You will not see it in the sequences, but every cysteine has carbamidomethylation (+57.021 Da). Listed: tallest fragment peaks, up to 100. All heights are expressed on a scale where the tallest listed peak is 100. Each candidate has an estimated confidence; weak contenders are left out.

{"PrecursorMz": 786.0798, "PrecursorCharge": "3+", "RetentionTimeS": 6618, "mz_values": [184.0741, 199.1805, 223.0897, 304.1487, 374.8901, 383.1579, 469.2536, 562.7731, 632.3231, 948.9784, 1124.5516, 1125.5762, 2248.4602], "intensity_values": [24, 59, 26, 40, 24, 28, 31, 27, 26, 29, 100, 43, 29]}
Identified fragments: 1124.55 (y9), 199.18 (a2), 469.25 (y4), 948.98 (y16-NH3^2+), 562.77 (y9^2+), 632.32 (y5)
First choice: ILSETTIFDVLPTFFYHANK
Conf.: 0.60

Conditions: The sample was sourced from Homo sapiens. Experimental condition: strain: SGBS; material: differentiating adipocytes (cells); treatment: adipogenic differentiation; extract: acetyl-lysine immunoaffinity enriched peptides. Digest: trypsin. MS/MS acquired on Q Exactive HF.